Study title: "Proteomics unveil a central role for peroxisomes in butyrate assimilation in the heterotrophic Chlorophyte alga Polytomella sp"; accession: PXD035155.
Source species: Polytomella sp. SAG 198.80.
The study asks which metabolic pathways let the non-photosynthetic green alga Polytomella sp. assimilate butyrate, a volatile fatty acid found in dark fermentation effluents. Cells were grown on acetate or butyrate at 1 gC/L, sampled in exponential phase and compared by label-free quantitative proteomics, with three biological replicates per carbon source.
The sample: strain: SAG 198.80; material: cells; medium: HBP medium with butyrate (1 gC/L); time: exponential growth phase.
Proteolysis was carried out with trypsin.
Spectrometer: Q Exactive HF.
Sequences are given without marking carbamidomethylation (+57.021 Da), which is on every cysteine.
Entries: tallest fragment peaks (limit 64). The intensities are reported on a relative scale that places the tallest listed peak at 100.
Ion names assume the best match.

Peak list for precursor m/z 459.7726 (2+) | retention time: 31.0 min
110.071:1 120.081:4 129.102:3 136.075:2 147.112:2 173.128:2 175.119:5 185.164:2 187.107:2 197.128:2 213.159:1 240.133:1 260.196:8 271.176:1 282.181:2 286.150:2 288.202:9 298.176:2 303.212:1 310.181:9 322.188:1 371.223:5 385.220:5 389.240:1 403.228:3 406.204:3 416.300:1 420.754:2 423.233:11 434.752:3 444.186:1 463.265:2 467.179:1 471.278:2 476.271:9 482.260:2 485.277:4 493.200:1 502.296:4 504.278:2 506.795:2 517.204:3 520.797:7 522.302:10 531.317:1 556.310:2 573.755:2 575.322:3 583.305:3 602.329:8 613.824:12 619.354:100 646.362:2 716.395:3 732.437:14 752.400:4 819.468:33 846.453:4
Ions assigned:
| m/z | ion |
|---|---|
| 175.119 | y1 +R |
| 322.188 | y2 +F |
| 423.233 | y3 +T |
| 522.302 | y4 +V |
| 619.354 | y5 +P |
| 310.181 | y5++ |
| 732.437 | y6 +L |
| 819.468 | y7 +S |
| 187.107 | b2 +VS |
| 406.204 | y3-NH3 |
| 602.329 | y5-NH3 |
| 282.181 | b3-H2O |
| 197.128 | int(PV) |
| 298.176 | int(SLP) |
| 120.081 | F immonium |
Proposed peptide: VSLPVTFR (prob. 0.99)
PTMs: none; Chemical formula: C43H71N11O11; Theoretical neutral mass: 917.5335 Da; Precursor error: -3.1 ppm; Bond coverage: 7 of 7; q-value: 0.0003; Source protein: SAM-dependent MTase RsmB/NOP-type domain-containing protein (PPAR00522_LOCUS3653, A0A7S0URP6); Location: 99-106; Residues whose order the peaks leave open: none